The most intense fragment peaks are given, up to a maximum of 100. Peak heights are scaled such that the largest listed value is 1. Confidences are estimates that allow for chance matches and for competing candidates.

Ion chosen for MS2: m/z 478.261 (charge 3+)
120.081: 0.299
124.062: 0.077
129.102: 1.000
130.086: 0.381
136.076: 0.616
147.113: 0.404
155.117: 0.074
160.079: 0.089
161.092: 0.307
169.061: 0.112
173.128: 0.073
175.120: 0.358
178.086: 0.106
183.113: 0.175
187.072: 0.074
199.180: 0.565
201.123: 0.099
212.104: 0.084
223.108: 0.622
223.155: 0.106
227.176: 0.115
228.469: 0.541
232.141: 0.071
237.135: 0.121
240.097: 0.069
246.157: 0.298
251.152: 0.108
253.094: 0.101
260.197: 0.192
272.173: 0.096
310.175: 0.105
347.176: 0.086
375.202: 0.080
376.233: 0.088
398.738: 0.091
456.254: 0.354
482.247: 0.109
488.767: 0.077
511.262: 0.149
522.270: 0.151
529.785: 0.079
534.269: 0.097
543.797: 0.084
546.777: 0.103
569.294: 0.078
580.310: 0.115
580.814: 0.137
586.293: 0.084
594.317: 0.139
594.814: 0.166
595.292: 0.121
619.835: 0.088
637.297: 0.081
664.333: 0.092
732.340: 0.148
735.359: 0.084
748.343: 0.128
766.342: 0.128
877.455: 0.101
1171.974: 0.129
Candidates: {"RRLQIEDFEAR": "almost certain"}
Mods: none; Calculated mass: 1431.7583 Da; Matched intensity: 21%; Bonds covered: 6 of 10; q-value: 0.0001; Protein: NADH dehydrogenase [ubiquinone] 1 alpha subcomplex subunit 13 (NDUFA13, Q9P0J0); Location: 58-68; Taxon: Homo sapiens; Stretches of unproven order: R1-I5
Interpreted peaks:
120.081	immonium F
175.120	y1
246.157	y2
375.202	y3
398.738	b6++
456.254	b7++
522.270	y4
529.785	b8++
594.317	b9++
594.814	b9++ iso1
637.297	y5
766.342	y6

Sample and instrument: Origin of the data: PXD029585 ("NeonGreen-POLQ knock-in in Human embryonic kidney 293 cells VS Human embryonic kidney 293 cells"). The sample analysed here came from Homo sapiens. Protein cleavage by trypsin. The instrument was Orbitrap Exploris 480, and the fragmentation method was HCD.